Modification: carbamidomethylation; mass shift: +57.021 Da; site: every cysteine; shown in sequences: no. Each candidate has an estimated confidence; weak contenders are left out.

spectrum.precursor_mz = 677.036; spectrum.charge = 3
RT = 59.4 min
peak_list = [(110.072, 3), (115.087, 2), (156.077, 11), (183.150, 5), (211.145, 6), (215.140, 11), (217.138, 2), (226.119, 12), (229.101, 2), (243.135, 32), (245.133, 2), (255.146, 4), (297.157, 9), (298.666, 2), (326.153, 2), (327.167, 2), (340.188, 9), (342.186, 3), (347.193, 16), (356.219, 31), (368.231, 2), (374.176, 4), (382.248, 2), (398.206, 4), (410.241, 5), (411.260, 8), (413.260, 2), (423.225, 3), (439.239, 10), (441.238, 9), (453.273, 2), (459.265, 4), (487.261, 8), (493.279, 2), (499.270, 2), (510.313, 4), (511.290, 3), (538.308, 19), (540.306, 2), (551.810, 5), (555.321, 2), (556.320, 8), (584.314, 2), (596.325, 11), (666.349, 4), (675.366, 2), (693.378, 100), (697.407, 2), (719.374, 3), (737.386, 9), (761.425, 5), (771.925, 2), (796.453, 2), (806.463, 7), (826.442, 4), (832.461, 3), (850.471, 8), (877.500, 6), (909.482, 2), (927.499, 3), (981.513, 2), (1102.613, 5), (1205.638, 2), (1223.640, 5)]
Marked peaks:
mz,ion
156.077,y1 +H
255.146,y2 +V
368.231,y3 +L
499.270,y4 +M
596.325,y5 +P
298.666,y5 2+
693.378,y6 +P
347.193,y6 2+
806.463,y7 +L
877.500,y8 +A
1102.613,y10 +PQ
551.810,y10 2+
771.925,y14 2+
243.135,b2 +LE
356.219,b3 +L
487.261,b4 +M
584.314,b5 +P
826.442,b7 +LE
1223.640,b11
909.482,b8-H2O
1205.638,b11-H2O
215.140,a2
459.265,a4
556.320,a5
183.150,internal-PL-CO
211.145,internal-PL
217.138,internal-LM-CO
226.119,internal-PQ
229.101,internal-MP
245.133,internal-LM
297.157,internal-PQA
326.153,internal-PPM
327.167,internal-TPQ
340.188,internal-PLE
342.186,internal-LMP
374.176,internal-ELM
398.206,internal-TPQA
410.241,internal-PQAL
439.239,internal-LPPM
441.238,internal-PLET
538.308,internal-PPMLV
666.349,internal-PLETPQ
110.072,Imm-H
Sequence: LELMPLETPQALPPMLVH (very strong)
Modifications: none; Cleavages seen: 14 of 17; Source protein: tRNA 2'-phosphotransferase 1 (TRPT1, Q86TN4); Species: Homo sapiens; Stretches of unproven order: L1-E2, L6-E7, P9-Q10

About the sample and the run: Taxonomy: Homo sapiens. The peptide ions were fragmented by HCD.